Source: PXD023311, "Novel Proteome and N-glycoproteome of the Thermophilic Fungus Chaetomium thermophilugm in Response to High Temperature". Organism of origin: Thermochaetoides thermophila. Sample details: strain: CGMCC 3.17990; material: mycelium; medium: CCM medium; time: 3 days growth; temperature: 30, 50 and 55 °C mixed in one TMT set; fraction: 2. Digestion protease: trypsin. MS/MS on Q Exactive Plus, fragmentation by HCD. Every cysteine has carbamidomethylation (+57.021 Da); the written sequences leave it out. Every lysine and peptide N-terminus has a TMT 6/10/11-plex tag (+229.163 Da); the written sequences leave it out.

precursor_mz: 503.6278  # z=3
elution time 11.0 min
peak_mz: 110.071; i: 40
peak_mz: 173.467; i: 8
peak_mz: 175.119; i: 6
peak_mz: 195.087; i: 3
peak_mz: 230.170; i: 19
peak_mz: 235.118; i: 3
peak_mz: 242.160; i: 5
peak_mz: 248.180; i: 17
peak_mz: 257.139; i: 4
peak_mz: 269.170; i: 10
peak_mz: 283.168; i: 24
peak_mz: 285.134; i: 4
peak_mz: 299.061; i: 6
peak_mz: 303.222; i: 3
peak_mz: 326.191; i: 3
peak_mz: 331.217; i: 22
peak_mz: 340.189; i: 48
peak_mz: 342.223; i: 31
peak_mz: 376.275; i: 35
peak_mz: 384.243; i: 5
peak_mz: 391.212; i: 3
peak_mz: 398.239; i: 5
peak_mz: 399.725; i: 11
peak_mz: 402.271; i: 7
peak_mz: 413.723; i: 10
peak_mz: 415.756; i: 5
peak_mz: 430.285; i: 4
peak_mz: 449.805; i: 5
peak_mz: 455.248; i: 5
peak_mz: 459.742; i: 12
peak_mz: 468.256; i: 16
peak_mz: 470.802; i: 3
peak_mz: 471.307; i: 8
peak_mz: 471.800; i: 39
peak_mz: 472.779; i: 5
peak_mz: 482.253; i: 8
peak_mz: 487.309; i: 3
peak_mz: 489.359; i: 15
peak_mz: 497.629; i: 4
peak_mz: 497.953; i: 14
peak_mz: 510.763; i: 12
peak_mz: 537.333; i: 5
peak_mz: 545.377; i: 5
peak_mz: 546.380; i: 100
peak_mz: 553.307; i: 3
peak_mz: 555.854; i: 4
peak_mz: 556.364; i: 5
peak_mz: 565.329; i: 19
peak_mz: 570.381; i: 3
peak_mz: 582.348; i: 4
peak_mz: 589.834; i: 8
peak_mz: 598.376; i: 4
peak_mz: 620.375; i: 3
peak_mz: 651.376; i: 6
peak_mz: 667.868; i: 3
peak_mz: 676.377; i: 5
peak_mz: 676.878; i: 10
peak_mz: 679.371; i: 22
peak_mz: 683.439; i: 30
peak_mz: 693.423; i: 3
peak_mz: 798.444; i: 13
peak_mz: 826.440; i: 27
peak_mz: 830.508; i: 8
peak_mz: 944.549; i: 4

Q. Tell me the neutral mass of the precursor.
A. Computed: 1507.862 Da. Method: (m/z − 1.00728) × 3.

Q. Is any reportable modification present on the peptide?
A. None to report.

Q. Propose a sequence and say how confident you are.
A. TPHNFHGIK
How sure: 0.99

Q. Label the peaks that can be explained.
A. Imm-H 110.071, internal HG 195.087, cleaved tag 230.170, internal PH 235.118, internal FH-CO 257.139, b3²⁺ 283.168, internal FH 285.134, a1 303.222, b1 331.217, b4²⁺ 340.189, y4²⁺ 342.223, y1 376.275, b5²⁺ 413.723, y5²⁺ 415.756, y6²⁺ 472.779, b6²⁺ 482.253, y2 489.359, prec-H2O³⁺ 497.629, prec-NH3³⁺ 497.953, b7²⁺ 510.763, a3 537.333, y3 546.380, b3 565.329, y8²⁺ 589.834, a4 651.376, b4 679.371, y4 683.439, a5 798.444, b5 826.440, y5 830.508, y6 944.549

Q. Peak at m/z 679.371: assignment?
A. What appears at m/z 679.371 is b4, namely the first 4 residues (TPHN), charge 1+.

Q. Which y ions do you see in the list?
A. y1, y2, y3, y4, y5, y6 and y8.

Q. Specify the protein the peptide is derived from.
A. mitochondrial processing peptidase (CTHT_0055060, G0SBW8, Chaetomium thermophilum), residues 32 to 40.